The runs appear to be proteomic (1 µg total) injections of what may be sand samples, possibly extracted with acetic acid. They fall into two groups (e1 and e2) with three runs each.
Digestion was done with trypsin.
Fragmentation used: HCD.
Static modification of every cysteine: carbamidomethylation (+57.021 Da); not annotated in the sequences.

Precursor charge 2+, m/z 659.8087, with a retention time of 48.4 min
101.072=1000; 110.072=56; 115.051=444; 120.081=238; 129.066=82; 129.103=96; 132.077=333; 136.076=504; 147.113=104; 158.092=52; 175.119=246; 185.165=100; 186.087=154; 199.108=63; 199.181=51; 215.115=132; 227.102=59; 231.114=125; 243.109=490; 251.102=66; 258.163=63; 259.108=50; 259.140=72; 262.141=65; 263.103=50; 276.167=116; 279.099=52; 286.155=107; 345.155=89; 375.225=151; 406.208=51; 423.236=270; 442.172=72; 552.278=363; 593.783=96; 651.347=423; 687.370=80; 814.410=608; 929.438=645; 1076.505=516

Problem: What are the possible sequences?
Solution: {"GGQFDYVEFTR": "secure"}

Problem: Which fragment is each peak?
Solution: 175.119 y1+, 276.167 y2+, 423.236 y3+, 552.278 y4+, 651.347 y5+, 814.410 y6+, 929.438 y7+, 1076.505 y8+, 115.051 b2+, 243.109 b3+, 158.092 y1-NH3+, 259.140 y2-NH3+, 406.208 y3-NH3+, 593.783 y9-H2O++, 215.115 a3+, 186.087 int. GQ, 251.102 int. DY-CO, 263.103 int. FD, 279.099 int. DY, 101.072 imm(Q), 120.081 imm(F), 136.076 imm(Y)